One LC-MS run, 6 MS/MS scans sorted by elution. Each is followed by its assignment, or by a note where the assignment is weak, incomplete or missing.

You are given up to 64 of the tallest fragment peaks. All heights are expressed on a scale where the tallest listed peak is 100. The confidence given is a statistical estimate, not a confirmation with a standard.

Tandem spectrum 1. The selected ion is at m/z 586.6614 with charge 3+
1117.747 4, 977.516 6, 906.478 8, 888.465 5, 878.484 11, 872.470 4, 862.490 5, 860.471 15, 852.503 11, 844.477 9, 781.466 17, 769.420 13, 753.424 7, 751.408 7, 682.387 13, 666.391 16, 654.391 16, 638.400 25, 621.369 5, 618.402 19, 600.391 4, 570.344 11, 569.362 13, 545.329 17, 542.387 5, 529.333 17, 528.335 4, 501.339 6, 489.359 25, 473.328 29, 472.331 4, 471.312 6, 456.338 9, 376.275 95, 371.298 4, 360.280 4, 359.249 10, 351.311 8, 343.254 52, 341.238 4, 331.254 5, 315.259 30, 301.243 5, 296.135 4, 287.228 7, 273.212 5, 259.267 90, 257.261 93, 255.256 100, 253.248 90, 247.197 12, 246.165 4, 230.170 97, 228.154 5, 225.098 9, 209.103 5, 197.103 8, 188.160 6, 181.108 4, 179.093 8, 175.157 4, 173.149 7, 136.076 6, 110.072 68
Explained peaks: [(376.275, "y1 +K[+229.1629]"), (489.359, "y2 +I"), (618.402, "y3 +E"), (781.466, "y4 +Y"), (852.503, "y5 +A"), (343.254, "b1 +[+229.1629]-L"), (529.333, "b2 +W"), (682.387, "b3 +H[+15.9949]"), (769.420, "b4 +S"), (906.478, "b5 +H"), (977.516, "b6 +A"), (359.249, "y1-NH3"), (472.331, "y2-NH3"), (600.391, "y3-H2O"), (751.408, "b4-H2O"), (888.465, "b5-H2O"), (315.259, "a1"), (501.339, "a2"), (654.391, "a3"), (878.484, "a5"), (296.135, "int(SHA)"), (110.072, "imm H"), (136.076, "imm Y"), (230.170, "cleaved tag")]
Proposed peptide: [+229.1629]-LWH[+15.9949]SHAYEIK[+229.1629]
Probability correct: 40%
Also possible: [+229.1629]-LW[+15.9949]HSHAYEIK[+229.1629], 35%
Too few site-determining ions to place the modification firmly.

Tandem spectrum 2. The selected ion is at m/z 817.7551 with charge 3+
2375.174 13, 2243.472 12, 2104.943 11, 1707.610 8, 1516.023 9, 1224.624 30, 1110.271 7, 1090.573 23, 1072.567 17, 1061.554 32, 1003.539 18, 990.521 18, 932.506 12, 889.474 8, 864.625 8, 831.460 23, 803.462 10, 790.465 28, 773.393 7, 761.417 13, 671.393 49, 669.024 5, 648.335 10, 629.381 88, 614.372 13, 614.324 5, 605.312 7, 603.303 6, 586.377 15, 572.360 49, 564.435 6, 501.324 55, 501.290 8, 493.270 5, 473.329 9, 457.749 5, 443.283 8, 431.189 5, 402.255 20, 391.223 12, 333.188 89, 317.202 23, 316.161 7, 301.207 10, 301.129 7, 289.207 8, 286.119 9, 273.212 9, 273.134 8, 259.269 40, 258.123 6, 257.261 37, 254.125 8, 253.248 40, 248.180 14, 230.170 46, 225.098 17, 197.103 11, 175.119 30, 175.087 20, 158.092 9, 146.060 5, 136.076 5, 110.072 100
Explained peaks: [(175.119, "y1 +R"), (333.188, "y3 +GT"), (648.335, "y6 +TVD"), (761.417, "y7 +L"), (889.474, "y8 +Q"), (990.521, "y9 +T"), (1061.554, "y10 +A"), (1224.624, "y11 +Y"), (301.207, "b1 +[+229.1629]-A"), (402.255, "b2 +T"), (501.324, "b3 +V"), (572.360, "b4 +A"), (629.381, "b5 +G"), (831.460, "b6 +W[+15.9949]"), (932.506, "b7 +T"), (1003.539, "b8 +A"), (1090.573, "b9 +S"), (614.324, "b10²⁺ +H"), (158.092, "y1-NH3"), (316.161, "y3-NH3"), (431.189, "y4-NH3"), (1072.567, "b9-H2O"), (605.312, "b10-H2O²⁺"), (273.212, "a1"), (473.329, "a3"), (803.462, "a6"), (197.103, "int(SH-CO)"), (225.098, "int(SH)"), (273.134, "int(HY-CO)"), (301.129, "int(HY)"), (110.072, "imm H"), (136.076, "imm Y"), (230.170, "cleaved tag")]
Proposed peptide: [+229.1629]-ATVAGW[+15.9949]TASHYATQLTVDGTR
Probability correct: 90%
PTMs: a TMT 6/10/11-plex tag on the N-terminus and oxidation on W6 | Calculated mass: 2450.2393 Da | Precursor error: +1.7 ppm | Bond coverage: 17 of 20 | Order not shown by the fragments: T16-D18, G19-T20

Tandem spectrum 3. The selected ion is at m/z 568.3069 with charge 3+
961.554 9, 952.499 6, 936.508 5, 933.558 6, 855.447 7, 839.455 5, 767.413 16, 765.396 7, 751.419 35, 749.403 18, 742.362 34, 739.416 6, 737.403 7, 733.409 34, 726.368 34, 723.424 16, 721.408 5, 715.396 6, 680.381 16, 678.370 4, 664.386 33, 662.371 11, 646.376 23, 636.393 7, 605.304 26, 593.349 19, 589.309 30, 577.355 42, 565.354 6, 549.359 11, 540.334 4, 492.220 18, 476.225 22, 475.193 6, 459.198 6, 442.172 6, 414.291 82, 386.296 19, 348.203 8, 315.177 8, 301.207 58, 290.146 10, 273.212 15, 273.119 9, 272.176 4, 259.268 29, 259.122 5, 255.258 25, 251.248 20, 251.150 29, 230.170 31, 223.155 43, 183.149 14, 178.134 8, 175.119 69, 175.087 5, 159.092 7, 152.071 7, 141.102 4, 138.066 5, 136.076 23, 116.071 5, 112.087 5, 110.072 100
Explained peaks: [(175.119, "y1 +R"), (290.146, "y2 +D"), (476.225, "y3 +W"), (589.309, "y4 +I"), (742.362, "y5 +H[+15.9949]"), (855.447, "y6 +I"), (952.499, "y7 +P"), (301.207, "b1 +[+229.1629]-A"), (414.291, "b2 +L"), (577.355, "b3 +Y"), (664.386, "b4 +S"), (751.419, "b5 +S"), (961.554, "b7 +PI"), (273.119, "y2-NH3"), (459.198, "y3-NH3"), (646.376, "b4-H2O"), (733.409, "b5-H2O"), (273.212, "a1"), (386.296, "a2"), (549.359, "a3"), (636.393, "a4"), (723.424, "a5"), (933.558, "a7"), (110.072, "imm H"), (112.087, "imm R-NH3"), (136.076, "imm Y"), (159.092, "imm W"), (230.170, "cleaved tag")]
Proposed peptide: [+229.1629]-ALYSSPIH[+15.9949]IWDR
Probability correct: 40%
Also possible: [+229.1629]-ALYSSPIHIW[+15.9949]DR, 30%
Too few site-determining ions to place the modification firmly.

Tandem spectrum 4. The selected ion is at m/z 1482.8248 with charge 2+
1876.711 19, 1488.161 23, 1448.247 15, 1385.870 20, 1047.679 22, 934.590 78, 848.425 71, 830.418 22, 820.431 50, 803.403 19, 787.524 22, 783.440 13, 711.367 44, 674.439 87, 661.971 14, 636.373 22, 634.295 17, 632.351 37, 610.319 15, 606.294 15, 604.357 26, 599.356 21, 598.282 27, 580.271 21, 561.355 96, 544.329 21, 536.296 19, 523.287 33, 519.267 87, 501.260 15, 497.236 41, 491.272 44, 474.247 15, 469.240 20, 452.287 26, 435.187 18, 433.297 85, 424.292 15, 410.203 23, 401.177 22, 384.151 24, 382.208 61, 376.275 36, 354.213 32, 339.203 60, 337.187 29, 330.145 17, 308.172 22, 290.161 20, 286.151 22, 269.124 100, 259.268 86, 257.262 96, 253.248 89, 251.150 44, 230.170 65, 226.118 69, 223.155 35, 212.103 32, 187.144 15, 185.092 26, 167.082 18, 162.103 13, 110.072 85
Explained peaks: [(376.275, "y1 +K[+229.1629]"), (433.297, "y2 +G"), (561.355, "y3 +Q"), (674.439, "y4 +I"), (787.524, "y5 +I"), (934.590, "y6 +F"), (1047.679, "y7 +I"), (1385.870, "y10 +PQL"), (598.282, "b6"), (711.367, "b7 +L"), (848.425, "b8 +H"), (544.329, "y3-NH3"), (580.271, "b6-H2O"), (830.418, "b8-H2O"), (187.144, "a2"), (820.431, "a8"), (269.124, "int(PNG)"), (308.172, "int(GLH)"), (339.203, "int(PQL)"), (382.208, "int(PNGL)"), (384.151, "int(DPNG)"), (410.203, "int(PSPQ)"), (435.187, "int(PSYS)"), (452.287, "int(PQLI)"), (519.267, "int(PNGLH)"), (523.287, "int(PSPQL)"), (599.356, "int(PQLIF)"), (632.351, "int(PNGLHL)"), (636.373, "int(PSPQLI)"), (110.072, "imm H"), (230.170, "cleaved tag")]
Proposed peptide: TIDPNGLHLPSYSPSPQLIFIIQGK[+229.1629]
Probability correct: 90%
PTMs: a TMT 6/10/11-plex tag on K25 | Calculated mass: 2963.6323 Da | Precursor error: +0.9 ppm | Bond coverage: 11 of 24 | Order not shown by the fragments: T1-G6, L9-S15, P16-L18

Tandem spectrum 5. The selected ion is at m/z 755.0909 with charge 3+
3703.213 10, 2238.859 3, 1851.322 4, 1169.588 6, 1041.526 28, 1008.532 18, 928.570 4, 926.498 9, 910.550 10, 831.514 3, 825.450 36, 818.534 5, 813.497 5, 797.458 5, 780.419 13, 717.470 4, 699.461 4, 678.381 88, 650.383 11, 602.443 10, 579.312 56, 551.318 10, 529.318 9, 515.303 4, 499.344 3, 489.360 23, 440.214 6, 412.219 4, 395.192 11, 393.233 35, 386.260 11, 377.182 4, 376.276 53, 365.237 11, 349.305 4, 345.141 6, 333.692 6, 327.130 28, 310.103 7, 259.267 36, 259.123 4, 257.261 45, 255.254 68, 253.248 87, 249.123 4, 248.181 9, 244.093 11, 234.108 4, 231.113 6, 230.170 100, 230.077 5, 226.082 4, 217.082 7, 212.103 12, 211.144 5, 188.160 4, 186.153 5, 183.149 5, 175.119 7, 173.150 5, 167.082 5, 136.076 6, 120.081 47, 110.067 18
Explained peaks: no ion series assigned
Proposed peptide: unidentified

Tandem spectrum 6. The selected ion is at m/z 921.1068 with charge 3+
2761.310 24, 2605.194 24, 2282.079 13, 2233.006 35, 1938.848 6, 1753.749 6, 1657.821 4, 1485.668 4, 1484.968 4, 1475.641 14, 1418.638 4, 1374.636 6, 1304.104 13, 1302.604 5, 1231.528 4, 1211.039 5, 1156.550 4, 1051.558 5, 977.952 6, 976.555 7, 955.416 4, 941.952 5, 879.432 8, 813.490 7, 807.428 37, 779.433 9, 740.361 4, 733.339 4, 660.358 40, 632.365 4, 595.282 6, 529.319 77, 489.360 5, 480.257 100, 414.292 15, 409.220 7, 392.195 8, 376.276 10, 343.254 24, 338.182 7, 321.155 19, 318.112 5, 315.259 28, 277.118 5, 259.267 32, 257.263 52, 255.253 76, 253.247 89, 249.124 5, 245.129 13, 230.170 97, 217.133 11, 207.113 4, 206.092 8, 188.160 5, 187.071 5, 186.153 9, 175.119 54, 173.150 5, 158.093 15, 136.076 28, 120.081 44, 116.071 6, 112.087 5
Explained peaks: [(175.119, "y1 +R"), (338.182, "y2 +Y"), (409.220, "y3 +A"), (480.257, "y4 +A"), (595.282, "y5 +D"), (879.432, "y8 +NGI"), (977.952, "y17²⁺"), (2233.006, "y19 +MF"), (343.254, "b1 +[+229.1629]-I"), (414.292, "b2 +A"), (529.319, "b3 +D"), (660.358, "b4 +M"), (807.428, "b5 +F"), (1051.558, "b7 +PF"), (2282.079, "b18"), (158.093, "y1-NH3"), (321.155, "y2-NH3"), (392.195, "y3-NH3"), (315.259, "a1"), (632.365, "a4"), (779.433, "a5"), (2761.310, "parent"), (187.071, "int(AD)"), (217.133, "int(FP-CO)"), (245.129, "int(FP)"), (249.124, "int(FE-CO)"), (277.118, "int(FE)"), (318.112, "int(ADM)"), (112.087, "imm R-NH3"), (120.081, "imm F"), (136.076, "imm Y"), (230.170, "cleaved tag")]
Proposed peptide: [+229.1629]-IADMFPFFEGTVFENGIDAAYR with a sodium ion in place of a proton (+21.982 Da); the site is not settled
Probability correct: 90%

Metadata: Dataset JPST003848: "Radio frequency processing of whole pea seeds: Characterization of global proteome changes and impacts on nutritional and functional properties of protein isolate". Source organism: Lathyrus oleraceus subsp. oleraceus. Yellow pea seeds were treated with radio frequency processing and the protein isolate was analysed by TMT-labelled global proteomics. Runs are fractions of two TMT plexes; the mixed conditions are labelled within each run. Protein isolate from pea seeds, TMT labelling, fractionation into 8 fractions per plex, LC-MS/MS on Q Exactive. Peptides were generated by digestion with trypsin. Mass spectrometer: Q Exactive.